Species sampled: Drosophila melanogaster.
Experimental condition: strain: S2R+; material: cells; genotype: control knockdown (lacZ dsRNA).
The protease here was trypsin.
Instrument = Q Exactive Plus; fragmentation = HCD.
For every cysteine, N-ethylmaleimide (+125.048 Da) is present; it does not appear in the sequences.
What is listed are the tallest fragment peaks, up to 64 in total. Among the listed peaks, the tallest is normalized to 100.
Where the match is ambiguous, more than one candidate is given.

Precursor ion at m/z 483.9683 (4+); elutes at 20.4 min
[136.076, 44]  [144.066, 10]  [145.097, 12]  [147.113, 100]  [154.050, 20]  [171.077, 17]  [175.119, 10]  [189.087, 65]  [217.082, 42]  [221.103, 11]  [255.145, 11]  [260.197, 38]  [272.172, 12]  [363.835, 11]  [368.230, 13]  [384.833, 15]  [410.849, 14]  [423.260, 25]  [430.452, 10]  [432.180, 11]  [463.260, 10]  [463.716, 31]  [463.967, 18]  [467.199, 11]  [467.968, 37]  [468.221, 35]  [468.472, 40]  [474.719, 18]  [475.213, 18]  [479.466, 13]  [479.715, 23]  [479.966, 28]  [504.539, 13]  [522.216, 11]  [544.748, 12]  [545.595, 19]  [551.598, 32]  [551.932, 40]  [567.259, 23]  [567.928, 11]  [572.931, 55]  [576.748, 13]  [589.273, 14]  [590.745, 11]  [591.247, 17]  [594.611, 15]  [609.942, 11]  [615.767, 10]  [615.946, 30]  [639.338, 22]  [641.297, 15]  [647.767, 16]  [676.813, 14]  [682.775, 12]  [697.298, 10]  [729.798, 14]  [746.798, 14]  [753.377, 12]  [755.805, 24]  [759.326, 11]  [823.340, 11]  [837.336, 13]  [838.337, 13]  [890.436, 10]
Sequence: SEEREQHM[+15.9949]HNSEYLK (99%)
Theoretical neutral mass: 1931.8432 Da | Precursor mass error: +0.5 ppm | Explained intensity: 56% | Bonds covered: 9 of 14 | Residues whose order the peaks leave open: E3-Q6, H7-M8, S11-E12
Annotated peaks: {"imm Y": 136.076, "y1": 147.113, "a2": 189.087, "b2": 217.082, "y2": 260.197, "y3": 423.260, "b10^3": 432.180, "prec-64^4": 467.968, "prec-64^4 M+1": 468.221, "prec-64^4 M+2": 468.472, "prec-18^4": 479.466, "prec-17^4": 479.715, "prec-17^4 M+1": 479.966, "b8^2": 522.216, "y13^3": 572.931, "b9^2": 590.745, "y14^3": 615.946, "y5": 639.338, "b10^2": 647.767, "b11-17^2": 682.775, "b12-18^2": 746.798, "y6": 753.377, "b12^2": 755.805, "b6": 759.326, "b13^2": 837.336, "y7": 890.436}